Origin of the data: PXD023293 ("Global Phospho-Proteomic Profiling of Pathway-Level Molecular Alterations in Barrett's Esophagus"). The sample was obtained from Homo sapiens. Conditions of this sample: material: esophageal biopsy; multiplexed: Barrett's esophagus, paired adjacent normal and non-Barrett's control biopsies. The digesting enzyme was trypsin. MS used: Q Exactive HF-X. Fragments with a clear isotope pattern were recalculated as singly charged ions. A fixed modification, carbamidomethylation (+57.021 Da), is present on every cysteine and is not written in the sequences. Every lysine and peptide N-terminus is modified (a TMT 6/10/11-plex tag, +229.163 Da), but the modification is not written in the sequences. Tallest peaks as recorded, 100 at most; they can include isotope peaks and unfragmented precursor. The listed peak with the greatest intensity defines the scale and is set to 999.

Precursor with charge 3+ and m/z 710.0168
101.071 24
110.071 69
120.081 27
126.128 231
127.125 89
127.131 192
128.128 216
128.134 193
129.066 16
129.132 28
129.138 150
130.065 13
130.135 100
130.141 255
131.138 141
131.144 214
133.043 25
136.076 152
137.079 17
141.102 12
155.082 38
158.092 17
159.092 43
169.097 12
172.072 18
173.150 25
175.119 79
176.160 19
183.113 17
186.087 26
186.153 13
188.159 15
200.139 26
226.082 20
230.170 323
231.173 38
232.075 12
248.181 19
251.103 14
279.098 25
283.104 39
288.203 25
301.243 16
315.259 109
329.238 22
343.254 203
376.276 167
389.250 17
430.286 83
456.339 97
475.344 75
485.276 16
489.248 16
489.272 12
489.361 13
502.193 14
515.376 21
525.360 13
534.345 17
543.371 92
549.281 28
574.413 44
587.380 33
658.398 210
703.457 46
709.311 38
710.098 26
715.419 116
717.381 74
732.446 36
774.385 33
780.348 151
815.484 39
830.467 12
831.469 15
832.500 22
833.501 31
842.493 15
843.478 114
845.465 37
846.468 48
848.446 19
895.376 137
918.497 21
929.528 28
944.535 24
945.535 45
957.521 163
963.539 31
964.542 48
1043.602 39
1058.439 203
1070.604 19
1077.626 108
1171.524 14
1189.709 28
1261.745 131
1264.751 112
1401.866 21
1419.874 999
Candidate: LSLDGQNIYN(deam)ACCTLR [99%]
Elemental formula: C86[13C]4H147N24[15N]O30S2
Monoisotopic mass: 2127.0292 Da
Backbone bonds with an ion: 14 of 15
Species: Homo sapiens
Neutral mass: 2127.029 Da
Order not fixed by the main ion series: A11-C12
What each peak is: 175.119 y1 +R; 288.203 y2 +L; 389.250 y3 +T; 549.281 y4 +C; 780.348 y6 +AC; 895.376 y7 +N(deam); 1058.439 y8 +Y; 1171.524 y9 +I; 343.254 b1 +L; 430.286 b2 +S; 543.371 b3 +L; 658.398 b4 +D; 715.419 b5 +G; 843.478 b6 +Q; 957.521 b7 +N; 1070.604 b8 +I; 158.092 y1-NH3; 525.360 b3-H2O; 315.259 a1; 515.376 a3; 815.484 a6; 929.528 a7; 101.071 imm Q; 133.043 imm C(cam); 136.076 imm Y; 230.170 intact tag; 126.128 reporter ion; 127.125 reporter ion; 127.131 reporter ion; 128.128 reporter ion; 128.134 reporter ion; 129.132 reporter ion; 129.138 reporter ion; 130.135 reporter ion; 130.141 reporter ion; 131.138 reporter ion; 131.144 reporter ion; 137.079 imm Y iso1; 231.173 intact tag iso1